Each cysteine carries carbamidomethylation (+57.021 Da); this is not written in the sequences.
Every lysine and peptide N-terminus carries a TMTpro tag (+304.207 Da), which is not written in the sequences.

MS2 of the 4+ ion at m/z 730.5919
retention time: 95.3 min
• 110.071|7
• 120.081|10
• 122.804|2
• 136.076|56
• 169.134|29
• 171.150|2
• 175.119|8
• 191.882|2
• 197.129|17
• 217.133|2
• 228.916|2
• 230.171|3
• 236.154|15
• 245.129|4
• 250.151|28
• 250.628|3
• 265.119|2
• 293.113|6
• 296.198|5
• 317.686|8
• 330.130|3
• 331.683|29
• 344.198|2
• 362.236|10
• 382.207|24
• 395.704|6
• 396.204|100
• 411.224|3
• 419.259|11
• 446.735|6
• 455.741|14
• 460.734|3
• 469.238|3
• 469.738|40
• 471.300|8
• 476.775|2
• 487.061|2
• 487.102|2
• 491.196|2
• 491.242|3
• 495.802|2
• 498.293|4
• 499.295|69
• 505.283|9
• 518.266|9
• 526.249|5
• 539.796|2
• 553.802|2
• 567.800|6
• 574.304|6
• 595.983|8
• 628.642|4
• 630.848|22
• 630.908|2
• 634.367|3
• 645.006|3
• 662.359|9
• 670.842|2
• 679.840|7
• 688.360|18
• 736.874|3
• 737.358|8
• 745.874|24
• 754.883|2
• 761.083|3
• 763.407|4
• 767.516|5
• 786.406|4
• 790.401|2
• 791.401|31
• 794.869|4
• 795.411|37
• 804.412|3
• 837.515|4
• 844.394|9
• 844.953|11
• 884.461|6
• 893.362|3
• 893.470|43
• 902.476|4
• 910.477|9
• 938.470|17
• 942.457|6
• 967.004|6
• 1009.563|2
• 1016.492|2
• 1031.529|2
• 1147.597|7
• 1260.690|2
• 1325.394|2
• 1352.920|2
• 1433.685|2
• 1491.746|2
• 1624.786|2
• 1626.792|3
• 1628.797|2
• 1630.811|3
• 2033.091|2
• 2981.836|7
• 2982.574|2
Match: GHYEFPVVDDLS[+79.9663]S[+79.9663]GDTKER [almost certain]
Chemical formula: C109[13C]14H191N27[15N]4O46P2
Calculated monoisotopic mass: 2918.3386 Da
Precursor mass error: -0.0 ppm
Matched intensity: 61%
Cleavages seen: 11 of 18
Observed mass: 2918.338 Da
Order taken from the database: V8-S13, T16-E18
Assigned peaks:
m/z 175.119: y1
m/z 837.515: y4
m/z 419.259: y4++
m/z 476.775: y5++
m/z 1009.563: y6
m/z 505.283: y6++
m/z 362.236: b1
m/z 499.295: b2
m/z 250.151: b2++
m/z 662.359: b3
m/z 331.683: b3++
m/z 791.401: b4
m/z 396.204: b4++
m/z 938.470: b5
m/z 469.738: b5++
m/z 518.266: b6++
m/z 567.800: b7++
m/z 539.796: y7-H3PO4++
m/z 679.840: y9-H3PO4++
m/z 794.869: y11-H3PO4++
m/z 844.394: y12-H3PO4++
m/z 942.457: y14-H3PO4++
m/z 460.734: b5-H2O++
m/z 471.300: a2
m/z 634.367: a3
m/z 763.407: a4
m/z 910.477: a5
m/z 169.134: internal PV-CO
m/z 197.129: internal PV
m/z 217.133: internal FP-CO
m/z 245.129: internal FP
m/z 265.119: internal YE-CO
m/z 293.113: internal YE
m/z 296.198: internal PVV
m/z 330.130: internal VDD
m/z 344.198: internal FPV
m/z 411.224: internal PVVD
m/z 526.249: internal PVVDD
m/z 110.071: imm. H
m/z 120.081: imm. F
m/z 136.076: imm. Y

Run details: The sample under study is from Mus musculus. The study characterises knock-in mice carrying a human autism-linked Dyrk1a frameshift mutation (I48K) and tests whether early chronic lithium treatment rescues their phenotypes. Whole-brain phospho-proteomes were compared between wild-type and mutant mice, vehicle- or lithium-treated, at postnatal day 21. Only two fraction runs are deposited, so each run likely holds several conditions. Conditions of this sample: material: whole brain; time: postnatal day 21; extract: phosphopeptide immunoaffinity enrichment. Cleaved with trypsin. The measurements used Orbitrap Fusion as the mass spectrometer and HCD for fragmentation.